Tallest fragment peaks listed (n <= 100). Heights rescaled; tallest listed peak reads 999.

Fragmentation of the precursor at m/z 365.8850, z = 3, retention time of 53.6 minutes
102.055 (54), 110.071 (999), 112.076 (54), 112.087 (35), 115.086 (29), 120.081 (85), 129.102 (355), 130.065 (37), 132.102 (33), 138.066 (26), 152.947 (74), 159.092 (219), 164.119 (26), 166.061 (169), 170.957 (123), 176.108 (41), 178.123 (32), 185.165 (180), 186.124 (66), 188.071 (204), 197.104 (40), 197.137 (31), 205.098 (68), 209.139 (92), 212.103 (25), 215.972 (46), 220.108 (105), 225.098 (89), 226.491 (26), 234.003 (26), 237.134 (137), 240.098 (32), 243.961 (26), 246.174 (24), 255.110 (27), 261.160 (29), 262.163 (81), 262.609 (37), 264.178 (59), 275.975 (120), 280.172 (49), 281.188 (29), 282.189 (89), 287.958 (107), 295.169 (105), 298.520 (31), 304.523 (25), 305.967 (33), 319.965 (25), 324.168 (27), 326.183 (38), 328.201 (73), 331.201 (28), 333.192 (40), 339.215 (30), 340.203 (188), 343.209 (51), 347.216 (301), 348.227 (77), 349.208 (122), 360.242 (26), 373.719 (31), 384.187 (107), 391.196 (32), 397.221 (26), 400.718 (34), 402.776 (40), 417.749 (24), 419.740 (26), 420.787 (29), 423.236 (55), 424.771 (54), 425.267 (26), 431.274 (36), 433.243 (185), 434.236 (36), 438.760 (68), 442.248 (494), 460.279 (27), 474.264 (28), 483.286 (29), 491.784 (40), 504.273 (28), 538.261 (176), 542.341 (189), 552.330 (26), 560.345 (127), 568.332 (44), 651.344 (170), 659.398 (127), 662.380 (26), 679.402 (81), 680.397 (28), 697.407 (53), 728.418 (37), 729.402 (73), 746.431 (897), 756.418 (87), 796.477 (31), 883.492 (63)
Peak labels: y1+ (205.098), y2+ (333.192), y5+ (659.398), y6+ (746.431), y6++ (373.719), y7+ (883.492), y7++ (442.248), y7+++ (295.169), y8++ (491.784), y6-H2O+ (728.418), y6-NH3+ (729.402), y7-H2O++ (433.243), a2+ (185.165), int(VHS) (324.168), int(SVR) (343.209), int(VHSV) (423.236), immonium H (110.071), immonium R-NH3 (112.087), immonium W (159.092)
Candidate: IVHSVRAKW
P(correct): 99%
Mods: none
Formula: C51H82N16O11
Theoretical neutral mass: 1094.6349 Da
Intensity explained: 41%
Bond coverage: 6 of 8
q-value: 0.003
Taxon: Homo sapiens
Precursor neutral mass: 1094.633 Da
Order not fixed by the main ion series: V5-A7

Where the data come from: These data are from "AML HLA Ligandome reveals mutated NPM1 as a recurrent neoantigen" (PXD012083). The material is from Homo sapiens. Cell lysis, HLA class I capture with W6/32 or HLA-DR capture with L243 on Protein A Sepharose, acetic acid elution, MWCO filtration, C18 StageTip desalting; nanoLC-MS/MS on in-house C18 columns, Orbitrap Elite (patients) or Fusion Lumos (cell lines). Recorded for this sample: material: peripheral blood mononuclear cells; clinical group: acute myeloid leukemia; extract: HLA-bound peptides (immunoprecipitation). No protease was added before measurement. Spectra were acquired by HCD fragmentation.